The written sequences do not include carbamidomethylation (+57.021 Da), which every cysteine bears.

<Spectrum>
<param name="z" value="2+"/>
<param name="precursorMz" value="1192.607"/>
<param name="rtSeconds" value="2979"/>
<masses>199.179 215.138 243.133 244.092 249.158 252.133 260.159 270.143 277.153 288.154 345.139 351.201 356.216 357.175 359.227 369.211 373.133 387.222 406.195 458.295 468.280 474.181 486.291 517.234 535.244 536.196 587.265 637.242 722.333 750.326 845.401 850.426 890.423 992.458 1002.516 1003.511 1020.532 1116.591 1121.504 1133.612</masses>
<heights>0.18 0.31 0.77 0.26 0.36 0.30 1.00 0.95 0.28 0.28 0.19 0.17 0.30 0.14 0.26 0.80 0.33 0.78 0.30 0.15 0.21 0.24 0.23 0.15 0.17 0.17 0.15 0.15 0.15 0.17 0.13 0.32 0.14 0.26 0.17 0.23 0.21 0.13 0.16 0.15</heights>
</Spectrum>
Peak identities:
- 260.159: y2 +IQ
- 288.154: b3 +VST
- 387.222: b4 +V
- 486.291: b5 +V
- 850.426: b8 +SNY
- 1020.532: b10 +GL
- 1133.612: b11 +L
- 243.133: y2-17
- 356.216: y3-17
- 270.143: b3-18
- 369.211: b4-18
- 468.280: b5-18
- 890.423: b9-17
- 1002.516: b10-18
- 1003.511: b10-17
- 1116.591: b11-17
- 359.227: a4
- 458.295: a5
- 215.138: internal LT
- 244.092: internal NE
- 249.158: internal YI-28
- 277.153: internal YI
- 345.139: internal TNE
- 373.133: internal NEE
- 406.195: internal EYI
- 474.181: internal TNEE
- 536.196: internal NEEY
Candidate peptides:
  VSTVVSNYGLLTNEEYIELIQ (fairly high)
Mods: none
Intensity explained: 81%
Bonds covered: 7 of 20
Species: Flavobacterium johnsoniae
Neutral mass: 2383.199 Da

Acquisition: The sample material stems from Flavobacterium johnsoniae UW101. The sample: strain: UW101; material: soluble fraction; extract: SDS-PAGE gel bands, trypsin digest. Digestion enzyme: trypsin. The experiment used Orbitrap Fusion Lumos as its mass spectrometer.